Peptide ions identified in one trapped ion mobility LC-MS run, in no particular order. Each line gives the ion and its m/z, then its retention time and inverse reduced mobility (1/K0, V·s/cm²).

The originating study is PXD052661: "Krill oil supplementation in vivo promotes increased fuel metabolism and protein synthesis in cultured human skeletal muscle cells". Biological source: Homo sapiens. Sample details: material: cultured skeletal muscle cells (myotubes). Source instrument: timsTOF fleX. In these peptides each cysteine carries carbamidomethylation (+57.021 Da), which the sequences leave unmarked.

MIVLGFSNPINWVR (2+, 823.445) RT 54.7 min; 1/K0 = 0.970
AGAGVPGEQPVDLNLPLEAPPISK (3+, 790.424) RT 45.2 min; 1/K0 = 0.860
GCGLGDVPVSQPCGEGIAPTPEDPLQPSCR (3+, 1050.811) RT 36.9 min; 1/K0 = 0.952
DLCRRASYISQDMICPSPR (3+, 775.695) RT 32.5 min; 1/K0 = 0.900
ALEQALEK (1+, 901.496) RT 13.2 min; 1/K0 = 1.263
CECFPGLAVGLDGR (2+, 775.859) RT 35.5 min; 1/K0 = 0.908
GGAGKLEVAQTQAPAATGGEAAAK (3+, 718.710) RT 14.9 min; 1/K0 = 0.922
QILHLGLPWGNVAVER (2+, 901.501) RT 42.9 min; 1/K0 = 1.026
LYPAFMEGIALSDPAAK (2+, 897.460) RT 46.4 min; 1/K0 = 1.005
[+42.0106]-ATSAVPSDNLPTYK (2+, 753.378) RT 28.9 min; 1/K0 = 0.937
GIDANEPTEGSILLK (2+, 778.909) RT 28.7 min; 1/K0 = 0.926
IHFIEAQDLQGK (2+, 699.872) RT 22.7 min; 1/K0 = 0.906
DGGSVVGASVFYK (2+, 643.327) RT 28.7 min; 1/K0 = 0.869
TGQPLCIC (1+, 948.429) RT 23.7 min; 1/K0 = 1.258
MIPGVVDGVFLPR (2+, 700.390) RT 43.6 min; 1/K0 = 0.903
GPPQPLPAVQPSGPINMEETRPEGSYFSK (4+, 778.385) RT 34.3 min; 1/K0 = 0.932
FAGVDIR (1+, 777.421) RT 20.2 min; 1/K0 = 1.167
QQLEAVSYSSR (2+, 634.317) RT 14.8 min; 1/K0 = 0.856
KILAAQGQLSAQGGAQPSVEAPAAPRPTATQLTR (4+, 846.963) RT 25.0 min; 1/K0 = 0.950